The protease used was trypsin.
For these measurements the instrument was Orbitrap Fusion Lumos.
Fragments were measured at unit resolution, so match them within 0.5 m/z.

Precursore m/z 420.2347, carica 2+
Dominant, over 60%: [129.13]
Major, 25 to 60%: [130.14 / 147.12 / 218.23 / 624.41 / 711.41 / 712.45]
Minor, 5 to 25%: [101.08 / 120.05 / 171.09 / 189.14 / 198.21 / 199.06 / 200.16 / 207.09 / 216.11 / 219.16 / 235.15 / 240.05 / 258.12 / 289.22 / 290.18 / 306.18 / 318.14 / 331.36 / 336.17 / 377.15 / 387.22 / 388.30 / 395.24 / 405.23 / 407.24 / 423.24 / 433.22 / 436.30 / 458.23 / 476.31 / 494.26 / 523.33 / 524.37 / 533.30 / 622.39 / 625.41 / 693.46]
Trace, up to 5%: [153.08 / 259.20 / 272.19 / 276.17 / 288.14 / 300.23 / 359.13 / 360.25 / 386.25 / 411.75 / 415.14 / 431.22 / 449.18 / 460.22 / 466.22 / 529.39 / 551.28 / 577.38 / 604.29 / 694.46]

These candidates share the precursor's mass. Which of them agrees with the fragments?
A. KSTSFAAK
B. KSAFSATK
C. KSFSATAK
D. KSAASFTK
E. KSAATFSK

The peptide is KSTSFAAK (A). Matched b and y ions by option: 12 for A, 5 for B, 7 for C, 6 for D and 5 for E.

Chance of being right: 0.99
Peak annotations:
mz,ion
101.08,a1
120.05,F immonium
129.13,y1-H2O
147.12,y1
198.21,b2-H2O
200.16,y2-H2O
216.11,b2
218.23,y2
272.19,y3-NH3
289.22,y3 or a3
300.23,b3-NH3
386.25,b4-H2O
387.22,b4-NH3
436.30,y4
523.33,y5
524.37,y5+i
533.30,b5-H2O
551.28,b5
604.29,b6-H2O
622.39,b6
624.41,y6
625.41,y6+i
711.41,y7
712.45,y7+i